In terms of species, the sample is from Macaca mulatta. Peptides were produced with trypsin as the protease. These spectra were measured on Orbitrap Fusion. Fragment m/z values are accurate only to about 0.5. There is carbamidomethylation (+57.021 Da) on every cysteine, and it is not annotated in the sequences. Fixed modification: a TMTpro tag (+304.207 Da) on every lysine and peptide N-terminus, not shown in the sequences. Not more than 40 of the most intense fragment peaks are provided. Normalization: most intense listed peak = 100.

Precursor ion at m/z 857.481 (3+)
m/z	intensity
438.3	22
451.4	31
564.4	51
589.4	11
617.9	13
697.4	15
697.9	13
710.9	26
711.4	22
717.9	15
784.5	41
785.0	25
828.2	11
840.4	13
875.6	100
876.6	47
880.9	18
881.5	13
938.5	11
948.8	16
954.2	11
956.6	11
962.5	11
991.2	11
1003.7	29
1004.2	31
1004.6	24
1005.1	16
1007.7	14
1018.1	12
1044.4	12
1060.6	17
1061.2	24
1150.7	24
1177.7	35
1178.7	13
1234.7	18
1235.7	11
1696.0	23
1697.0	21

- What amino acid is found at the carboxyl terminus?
  Lysine, symbol K.

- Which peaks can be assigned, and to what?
  - 438.3: y5^2
- 451.4: y1
- 564.4: y2
- 589.4: b8^2
- 617.9: b9^2
- 697.4: y9^2
- 710.9: b10^2
- 784.5: b11^2
- 875.6: y5
- 876.6: y5 isotope
- 956.6: y14^2
- 1003.7: y6
- 1004.2: b15^2
- 1007.7: b6
- 1060.6: b16^2
- 1150.7: y7
- 1177.7: b8
- 1178.7: b8 isotope
- 1234.7: b9
- 1235.7: b9 isotope
- 1696.0: b12
- 1697.0: b12 isotope

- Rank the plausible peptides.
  {"IQLM[Oxidation]NSGIGWFQPDVLK": "high, 99%"}

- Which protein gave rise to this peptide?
  BPI fold-containing family B member 1 (BPIFB1, A0A5F8A3R2), residues 454 to 470.

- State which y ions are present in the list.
  y1, y2, y5, y6, y7, y9 and y14.